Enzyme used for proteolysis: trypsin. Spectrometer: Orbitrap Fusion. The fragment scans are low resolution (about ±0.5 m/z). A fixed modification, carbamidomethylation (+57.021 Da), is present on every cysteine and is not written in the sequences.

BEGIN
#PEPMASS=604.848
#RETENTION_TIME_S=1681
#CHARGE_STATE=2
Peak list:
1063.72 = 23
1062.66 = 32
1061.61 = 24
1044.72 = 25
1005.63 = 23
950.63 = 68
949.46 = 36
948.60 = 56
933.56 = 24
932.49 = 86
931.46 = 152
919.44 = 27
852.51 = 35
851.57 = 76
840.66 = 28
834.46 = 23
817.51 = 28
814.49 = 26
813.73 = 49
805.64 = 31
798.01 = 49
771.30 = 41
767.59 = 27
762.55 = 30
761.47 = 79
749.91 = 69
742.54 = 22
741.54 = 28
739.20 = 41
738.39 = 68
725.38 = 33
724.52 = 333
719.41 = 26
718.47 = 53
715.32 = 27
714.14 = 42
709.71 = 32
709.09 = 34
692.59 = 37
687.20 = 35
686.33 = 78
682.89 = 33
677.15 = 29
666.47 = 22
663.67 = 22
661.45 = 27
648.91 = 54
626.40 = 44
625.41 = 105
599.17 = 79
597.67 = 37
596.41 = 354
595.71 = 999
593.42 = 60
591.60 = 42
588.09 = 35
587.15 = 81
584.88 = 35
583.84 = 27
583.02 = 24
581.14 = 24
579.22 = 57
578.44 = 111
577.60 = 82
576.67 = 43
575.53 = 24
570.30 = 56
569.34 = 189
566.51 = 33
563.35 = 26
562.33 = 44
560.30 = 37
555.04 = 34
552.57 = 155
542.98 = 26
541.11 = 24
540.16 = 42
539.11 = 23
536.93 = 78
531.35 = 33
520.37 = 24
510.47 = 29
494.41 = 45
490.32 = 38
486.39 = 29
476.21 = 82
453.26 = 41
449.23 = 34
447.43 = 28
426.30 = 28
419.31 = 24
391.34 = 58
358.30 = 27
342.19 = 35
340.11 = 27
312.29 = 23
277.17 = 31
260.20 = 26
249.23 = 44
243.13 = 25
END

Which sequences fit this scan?
1. EEVLIDHILK: 99%

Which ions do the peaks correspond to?
260.20 [y2], 510.47 [y4], 625.41 [y5], 738.39 [y6], 851.57 [y7], 950.63 [y8], 476.21 [y8++], 358.30 [b3], 340.11 [b3-H2O], 453.26 [b4-H2O], 931.46 [b8-H2O], 595.71 [precursor-H2O++], 626.40 [y5 M+1], 739.20 [y6 M+1], 852.51 [y7 M+1], 932.49 [b8-H2O M+1]